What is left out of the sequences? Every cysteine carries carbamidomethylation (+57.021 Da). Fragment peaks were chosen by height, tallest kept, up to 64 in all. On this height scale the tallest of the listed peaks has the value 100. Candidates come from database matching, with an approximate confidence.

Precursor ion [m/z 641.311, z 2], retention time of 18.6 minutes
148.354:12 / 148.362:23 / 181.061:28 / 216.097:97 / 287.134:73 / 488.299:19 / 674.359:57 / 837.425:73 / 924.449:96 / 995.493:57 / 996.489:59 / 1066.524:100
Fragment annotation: 216.097 = b2 | 287.134 = b3 | 488.299 = y3 | 674.359 = y5 | 837.425 = y6 | 924.449 = y7 | 995.493 = y8 | 996.489 = y8 isotope | 1066.524 = y9
Call: SQAASYGEAK(+114.04)R (near certain, 99%)
Calculated monoisotopic mass: 1280.6109 Da
Matched intensity: 91%
Bond coverage: 6 of 10
Protein match: Myomesin 2 (Myom2, Q14BI5)
Protein positions: 91-101
Species: Mus musculus
Observed mass: 1280.607 Da
Order not shown by the fragments: S1-Q2, G7-E8, A9-R11

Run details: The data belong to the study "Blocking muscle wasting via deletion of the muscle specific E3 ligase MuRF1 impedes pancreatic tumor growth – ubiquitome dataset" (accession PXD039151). The sample comes from Mus musculus. Recorded for this sample: material: tibialis anterior muscle (pooled); extract: diGly (K-ε-GG) ubiquitin remnant peptide enrichment. Protein digestion was performed with trypsin. Fragmentation by HCD; spectra measured on Orbitrap Fusion Lumos.